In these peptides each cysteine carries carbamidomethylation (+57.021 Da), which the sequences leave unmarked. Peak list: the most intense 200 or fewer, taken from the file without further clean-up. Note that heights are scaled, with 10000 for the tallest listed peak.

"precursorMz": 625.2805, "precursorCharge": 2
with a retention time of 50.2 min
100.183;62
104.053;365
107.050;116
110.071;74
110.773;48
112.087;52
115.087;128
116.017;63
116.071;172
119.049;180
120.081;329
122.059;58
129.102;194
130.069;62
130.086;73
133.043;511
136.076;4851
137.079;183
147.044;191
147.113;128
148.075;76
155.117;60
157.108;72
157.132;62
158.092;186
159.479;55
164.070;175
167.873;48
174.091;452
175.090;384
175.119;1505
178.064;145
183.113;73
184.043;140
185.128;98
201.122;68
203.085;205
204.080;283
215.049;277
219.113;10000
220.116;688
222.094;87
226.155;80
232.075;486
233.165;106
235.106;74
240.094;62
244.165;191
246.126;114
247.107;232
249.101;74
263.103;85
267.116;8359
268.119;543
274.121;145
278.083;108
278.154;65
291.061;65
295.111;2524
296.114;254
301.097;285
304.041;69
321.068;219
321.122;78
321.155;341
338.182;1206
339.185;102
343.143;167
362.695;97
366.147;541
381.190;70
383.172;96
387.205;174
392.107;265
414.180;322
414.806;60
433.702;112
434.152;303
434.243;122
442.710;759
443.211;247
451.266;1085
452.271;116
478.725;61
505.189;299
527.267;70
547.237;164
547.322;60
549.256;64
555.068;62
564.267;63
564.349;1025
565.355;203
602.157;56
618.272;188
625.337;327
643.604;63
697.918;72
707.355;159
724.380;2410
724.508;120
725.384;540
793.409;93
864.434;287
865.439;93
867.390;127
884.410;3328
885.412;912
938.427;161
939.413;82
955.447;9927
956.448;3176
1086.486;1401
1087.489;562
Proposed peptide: YMACCLLYR (99%)
Modifications: only the fixed ones; Chemical formula: C54H84N14O14S3; Monoisotopic mass: 1248.5454 Da; Mass error: +0.9 ppm; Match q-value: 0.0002; Observed mass: 1248.546 Da; Order not fixed by the main ion series: none
Explained peaks: 104.053 -> immonium M | 112.087 -> immonium R-NH3 | 133.043 -> immonium C(cam) | 136.076 -> immonium Y | 137.079 -> immonium Y isotope | 157.108 -> y1-H2O | 158.092 -> y1-NH3 | 175.090 -> int(MA-CO) | 175.119 -> y1 | 203.085 -> int(MA) | 204.080 -> int(AC-CO) | 232.075 -> int(AC) | 246.126 -> int(CL-CO) | 267.116 -> a2 | 268.119 -> a2 isotope | 274.121 -> int(CL) | 295.111 -> b2 | 296.114 -> b2 isotope | 321.068 -> int(CC) | 321.155 -> y2-NH3 | 338.182 -> y2 | 339.185 -> y2 isotope | 362.695 -> y5 2+ | 366.147 -> b3 | 387.205 -> int(CLL) | 392.107 -> int(ACC) | 434.152 -> int(CCL) | 434.243 -> y3-NH3 | 442.710 -> y6 2+ | 443.211 -> y6 2+ isotope | 451.266 -> y3 | 452.271 -> y3 isotope | 505.189 -> int(ACCL) | 547.237 -> int(CCLL) | 547.322 -> y4-NH3 | 564.349 -> y4 | 565.355 -> y4 isotope | 707.355 -> y5-NH3 | 724.380 -> y5 | 725.384 -> y5 isotope | 867.390 -> y6-NH3 | 884.410 -> y6 | 885.412 -> y6 isotope | 938.427 -> y7-NH3 | 955.447 -> y7 | 956.448 -> y7 isotope | 1086.486 -> y8 | 1087.489 -> y8 isotope

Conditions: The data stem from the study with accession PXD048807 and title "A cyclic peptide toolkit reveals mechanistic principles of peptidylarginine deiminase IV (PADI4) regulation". Biological source: Mus musculus. Conditions of this sample: strain: E14 mouse embryonic stem cells; material: cell lysate; genotype: stable expression of human PADI4; extract: cyclic peptide pull-down. Protease used: trypsin. Fragmentation was carried out by HCD, with Q Exactive as the instrument.